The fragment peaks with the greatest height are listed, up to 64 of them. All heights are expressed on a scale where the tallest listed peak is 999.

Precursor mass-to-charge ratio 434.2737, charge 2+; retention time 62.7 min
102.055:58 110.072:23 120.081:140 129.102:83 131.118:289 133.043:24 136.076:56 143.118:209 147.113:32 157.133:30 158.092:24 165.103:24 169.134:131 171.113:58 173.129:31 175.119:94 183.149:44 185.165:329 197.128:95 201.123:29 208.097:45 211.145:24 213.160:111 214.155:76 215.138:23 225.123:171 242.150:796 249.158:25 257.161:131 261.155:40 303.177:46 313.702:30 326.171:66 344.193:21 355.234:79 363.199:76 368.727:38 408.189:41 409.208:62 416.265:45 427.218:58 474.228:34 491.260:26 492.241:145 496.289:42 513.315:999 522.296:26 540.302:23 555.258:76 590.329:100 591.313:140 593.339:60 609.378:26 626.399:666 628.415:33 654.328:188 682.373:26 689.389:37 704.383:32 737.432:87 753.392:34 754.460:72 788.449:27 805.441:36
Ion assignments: 513.315 = y5 | 242.150 = b2 | 626.399 = y6 | 225.123 = b2-17 | 257.161 = y5^2+ | 175.119 = y1 | 737.432 = y7-17 | 355.234 = b3 | 214.155 = a2 | 754.460 = y7 | 303.177 = y3 | 416.265 = y4 | 183.149 = int. LP-28 | 496.289 = y5-17 | 313.702 = y6^2+ | 609.378 = y6-17 | 211.145 = int. LP | 158.092 = y1-17
Best candidate: LQLPIGAR
ID confidence: very strong
Also possible: none found
PTMs: none; Formula: C39H70N12O10; Precursor mass error: -1.1 ppm; Intensity explained: 51%; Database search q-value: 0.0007; Measured neutral mass: 866.533 Da; Residues whose order the peaks leave open: G6-A7
Likely interfering peptide: AVPVETIVETSR, 3+, precursor 434.24. Ions: 171.113 = b2 | 363.199 = y3 | 492.241 = y4 | 591.313 = y5 | 805.441 = y7

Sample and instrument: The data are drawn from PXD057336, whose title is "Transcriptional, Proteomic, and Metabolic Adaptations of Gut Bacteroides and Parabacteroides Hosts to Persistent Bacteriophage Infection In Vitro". Proteins were proteolysed with trypsin. Run on Orbitrap Exploris 480, fragmented with HCD.